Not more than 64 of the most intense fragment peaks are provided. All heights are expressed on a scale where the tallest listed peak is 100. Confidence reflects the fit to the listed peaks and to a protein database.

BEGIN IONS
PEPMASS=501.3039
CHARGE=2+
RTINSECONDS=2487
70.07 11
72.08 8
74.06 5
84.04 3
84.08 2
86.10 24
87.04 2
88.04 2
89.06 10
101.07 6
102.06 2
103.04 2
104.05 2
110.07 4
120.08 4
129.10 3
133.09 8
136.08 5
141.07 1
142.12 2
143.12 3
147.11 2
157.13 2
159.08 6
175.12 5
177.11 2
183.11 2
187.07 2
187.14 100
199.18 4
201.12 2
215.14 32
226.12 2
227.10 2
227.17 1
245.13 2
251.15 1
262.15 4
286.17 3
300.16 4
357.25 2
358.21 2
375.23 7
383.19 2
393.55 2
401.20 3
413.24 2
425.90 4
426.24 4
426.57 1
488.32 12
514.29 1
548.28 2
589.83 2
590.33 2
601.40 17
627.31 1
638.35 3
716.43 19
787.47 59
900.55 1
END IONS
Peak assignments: 175.12 [y1], 262.15 [y2], 375.23 [y3], 488.32 [y4], 601.40 [y5], 716.43 [y6], 787.47 [y7], 900.55 [y8], 215.14 [b2], 286.17 [b3], 401.20 [b4], 514.29 [b5], 245.13 [y2-NH3], 358.21 [y3-NH3], 383.19 [b4-H2O], 74.06 [a1], 187.14 [a2], 159.08 [int. AD-CO], 183.11 [int. IS-H2O], 187.07 [int. AD], 199.18 [int. LL-CO], 201.12 [int. IS], 227.17 [int. LL], 300.16 [int. LAD], 413.24 [int. LADL], 86.10 [Imm-L/I], 88.04 [Imm-D]
Sequence: TLADLLISR (99%)
Modifications: none | Chemical formula: C44H80N12O14 | Calculated monoisotopic mass: 1000.5917 Da | Error: +1.5 ppm | Share of listed intensity explained: 75% | Bonds covered: 8 of 8 | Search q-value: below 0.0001 | Protein: Delta-1-pyrroline-5-carboxylate synthase (NEZAVI_LOCUS8118, A0A9P0HA80) | Neutral mass: 1000.593 Da

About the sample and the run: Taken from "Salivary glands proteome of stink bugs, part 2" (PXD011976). The biological material was derived from Nezara viridula. The proteins underwent trypsin digestion. Mass spectrometer used: Q Exactive Plus.